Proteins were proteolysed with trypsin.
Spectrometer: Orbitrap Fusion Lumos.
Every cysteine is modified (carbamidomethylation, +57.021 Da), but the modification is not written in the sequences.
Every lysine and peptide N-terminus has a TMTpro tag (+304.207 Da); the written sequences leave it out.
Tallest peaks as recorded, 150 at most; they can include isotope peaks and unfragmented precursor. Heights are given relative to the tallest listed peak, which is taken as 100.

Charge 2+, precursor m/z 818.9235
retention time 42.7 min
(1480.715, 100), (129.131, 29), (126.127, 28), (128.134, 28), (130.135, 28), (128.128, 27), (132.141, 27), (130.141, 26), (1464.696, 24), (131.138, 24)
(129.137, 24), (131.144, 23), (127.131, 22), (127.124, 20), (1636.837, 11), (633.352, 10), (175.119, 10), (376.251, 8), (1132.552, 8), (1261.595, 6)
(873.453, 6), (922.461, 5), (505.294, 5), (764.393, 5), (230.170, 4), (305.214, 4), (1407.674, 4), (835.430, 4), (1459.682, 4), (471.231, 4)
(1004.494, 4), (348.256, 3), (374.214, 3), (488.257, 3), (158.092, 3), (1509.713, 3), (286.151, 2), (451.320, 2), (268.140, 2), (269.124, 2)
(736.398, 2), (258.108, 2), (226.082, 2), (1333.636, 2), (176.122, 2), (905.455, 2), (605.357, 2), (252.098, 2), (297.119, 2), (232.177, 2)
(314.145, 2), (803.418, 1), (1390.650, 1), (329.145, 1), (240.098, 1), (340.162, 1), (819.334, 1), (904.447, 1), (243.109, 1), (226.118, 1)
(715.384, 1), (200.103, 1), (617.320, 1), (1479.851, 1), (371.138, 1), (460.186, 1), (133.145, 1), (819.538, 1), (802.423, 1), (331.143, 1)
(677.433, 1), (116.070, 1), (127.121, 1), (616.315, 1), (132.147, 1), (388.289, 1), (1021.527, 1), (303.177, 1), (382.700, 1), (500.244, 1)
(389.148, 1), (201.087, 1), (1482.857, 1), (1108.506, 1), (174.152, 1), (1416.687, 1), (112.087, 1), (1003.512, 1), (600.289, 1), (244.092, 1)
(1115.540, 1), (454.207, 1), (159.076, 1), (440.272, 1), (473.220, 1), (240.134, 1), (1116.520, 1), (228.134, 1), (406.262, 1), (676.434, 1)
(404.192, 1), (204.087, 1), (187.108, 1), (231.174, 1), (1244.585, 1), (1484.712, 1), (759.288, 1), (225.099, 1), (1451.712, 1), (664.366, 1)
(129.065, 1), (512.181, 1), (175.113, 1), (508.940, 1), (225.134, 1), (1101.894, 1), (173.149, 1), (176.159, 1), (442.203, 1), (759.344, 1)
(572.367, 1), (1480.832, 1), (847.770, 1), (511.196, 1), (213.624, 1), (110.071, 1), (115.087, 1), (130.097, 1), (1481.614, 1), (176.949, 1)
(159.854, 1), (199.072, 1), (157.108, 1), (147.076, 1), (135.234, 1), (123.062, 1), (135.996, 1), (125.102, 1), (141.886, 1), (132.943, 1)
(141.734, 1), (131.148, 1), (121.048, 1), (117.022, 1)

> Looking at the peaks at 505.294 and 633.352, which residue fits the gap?
Subtraction gives 128.058, which matches the residue mass of glutamine (Q) (128.059).

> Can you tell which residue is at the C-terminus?
R (arginine).

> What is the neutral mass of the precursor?
It comes to 1635.832 Da, via (m/z − 1.00728) × 2.

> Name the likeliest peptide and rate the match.
AEQMASVQNAQR
Conf.: almost certain, 99%

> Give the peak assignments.
y1+ 175.119
y2+ 303.177
y3+ 374.214
y4+ 488.257
y5+ 616.315
y6+ 715.384
y7+ 802.423
y8+ 873.453
y9+ 1004.494
y10+ 1132.552
y11+ 1261.595
b1+ 376.251
b2+ 505.294
b3+ 633.352
b4+ 764.393
b5+ 835.430
b6+ 922.461
b7+ 1021.527
y1-H2O+ 157.108
y1-NH3+ 158.092
y2-NH3+ 286.151
y4-NH3+ 471.231
b6-H2O+ 904.447
b7-H2O+ 1003.512
a1+ 348.256
a3+ 605.357
a4+ 736.398
precursor+ 1636.837
internal QNA 314.145
internal QMA 331.143
internal EQM-H2O 371.138
internal EQM 389.148
internal QNAQ 442.203
internal EQMA 460.186
imm R-NH3 112.087
tag ion 305.214
tag reporter 126.127
tag reporter 127.121
tag reporter 127.124
tag reporter 127.131
tag reporter 128.128
tag reporter 128.134
tag reporter 129.131
tag reporter 129.137
tag reporter 130.135
tag reporter 130.141
tag reporter 131.138
tag reporter 131.144
tag reporter 131.148
tag reporter 132.141
tag reporter 132.147
tag reporter 133.145
y1+ 13C 176.122

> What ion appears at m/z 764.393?
That's b4+ at m/z 764.393, in other words the first 4 residues (AEQM), charge 1+.